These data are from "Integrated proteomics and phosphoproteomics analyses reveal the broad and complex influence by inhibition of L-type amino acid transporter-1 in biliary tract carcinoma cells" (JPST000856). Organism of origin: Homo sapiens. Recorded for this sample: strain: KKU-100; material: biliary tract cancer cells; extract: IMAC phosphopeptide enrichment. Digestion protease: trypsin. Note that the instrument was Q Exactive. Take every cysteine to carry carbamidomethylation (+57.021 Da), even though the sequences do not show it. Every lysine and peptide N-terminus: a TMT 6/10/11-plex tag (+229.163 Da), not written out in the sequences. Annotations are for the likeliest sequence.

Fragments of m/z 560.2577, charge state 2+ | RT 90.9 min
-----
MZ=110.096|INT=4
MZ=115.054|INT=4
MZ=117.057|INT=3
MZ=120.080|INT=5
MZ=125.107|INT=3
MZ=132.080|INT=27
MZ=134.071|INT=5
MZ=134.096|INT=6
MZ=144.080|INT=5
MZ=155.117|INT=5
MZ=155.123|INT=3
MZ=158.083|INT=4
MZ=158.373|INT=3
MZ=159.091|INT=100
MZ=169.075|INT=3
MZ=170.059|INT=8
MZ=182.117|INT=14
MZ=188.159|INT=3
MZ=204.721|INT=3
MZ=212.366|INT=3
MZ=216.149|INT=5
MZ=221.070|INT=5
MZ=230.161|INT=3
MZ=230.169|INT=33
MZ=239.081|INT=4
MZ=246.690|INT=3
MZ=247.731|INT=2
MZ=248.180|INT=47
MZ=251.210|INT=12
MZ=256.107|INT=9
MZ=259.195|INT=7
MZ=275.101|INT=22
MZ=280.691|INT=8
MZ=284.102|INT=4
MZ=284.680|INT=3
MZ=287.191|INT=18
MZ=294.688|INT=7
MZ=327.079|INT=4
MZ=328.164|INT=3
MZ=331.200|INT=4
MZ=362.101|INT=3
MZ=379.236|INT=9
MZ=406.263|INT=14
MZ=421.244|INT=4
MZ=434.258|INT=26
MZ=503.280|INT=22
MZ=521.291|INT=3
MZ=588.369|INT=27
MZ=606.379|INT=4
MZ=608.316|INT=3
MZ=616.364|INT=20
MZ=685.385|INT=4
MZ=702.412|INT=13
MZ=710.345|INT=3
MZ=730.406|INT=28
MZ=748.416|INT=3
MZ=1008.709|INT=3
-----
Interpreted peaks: 287.191 = b1+; 434.258 = b2+; 503.280 = b3-H3PO4+; 616.364 = b4-H3PO4+; 730.406 = b5-H3PO4+; 259.195 = a1+; 406.263 = a2+; 120.080 = F immonium; 159.091 = W immonium; 230.169 = cleaved tag
Possible identities:
  GFS[Phospho]LNWS - 0.75
  GFSLNWS[Phospho] - 0.20